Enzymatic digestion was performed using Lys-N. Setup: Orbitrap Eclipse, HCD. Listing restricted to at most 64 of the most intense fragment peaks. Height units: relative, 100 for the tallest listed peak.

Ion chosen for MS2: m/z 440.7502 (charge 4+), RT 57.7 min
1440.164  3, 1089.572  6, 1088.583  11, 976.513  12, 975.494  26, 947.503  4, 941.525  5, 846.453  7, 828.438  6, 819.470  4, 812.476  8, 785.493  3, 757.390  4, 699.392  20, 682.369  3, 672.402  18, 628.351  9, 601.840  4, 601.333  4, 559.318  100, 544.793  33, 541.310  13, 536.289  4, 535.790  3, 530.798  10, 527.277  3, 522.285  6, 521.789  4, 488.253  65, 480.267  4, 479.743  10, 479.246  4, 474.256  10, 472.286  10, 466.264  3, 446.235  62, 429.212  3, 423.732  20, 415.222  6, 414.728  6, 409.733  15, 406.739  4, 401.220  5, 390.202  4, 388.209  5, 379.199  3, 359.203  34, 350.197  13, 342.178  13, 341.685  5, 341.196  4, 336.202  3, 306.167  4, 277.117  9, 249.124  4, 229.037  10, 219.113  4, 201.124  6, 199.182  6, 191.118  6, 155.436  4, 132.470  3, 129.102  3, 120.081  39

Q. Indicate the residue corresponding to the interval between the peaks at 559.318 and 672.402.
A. Spacing 113.084 -> leucine or isoleucine (L/I), residue mass 113.084.

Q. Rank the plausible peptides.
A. KRASGQAFELILSPRS
Reliability: near certain
Close rivals: none

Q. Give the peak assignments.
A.
y5 559.318
b9^2+ 488.253
y4 446.235
imm F 120.081
y3 359.203
b10^2+ 544.793
b9 975.494
b7 699.392
b8^2+ 423.732
y6 672.402
y5-H2O 541.310
b7^2+ 350.197
y3-NH3 342.178
b10 1088.583
b9-NH3^2+ 479.743
int(FE) 277.117
b6 628.351
b8 846.453
int(AF-CO) 191.118
b8-H2O 828.438
b8-H2O^2+ 414.728
b8-NH3^2+ 415.222
int(LS) 201.124
b7-NH3^2+ 341.685
a9 947.503
int(FE-CO) 249.124
b10-H2O^2+ isotope 536.289
b11^2+ isotope 601.840
int(AF) 219.113
b11^2+ 601.333
y3-H2O 341.196
b9-H2O^2+ 479.246
b6-NH3^2+ 306.167
int(FEL) 390.202
b10-H2O^2+ 535.790
y4-NH3 429.212
y7 785.493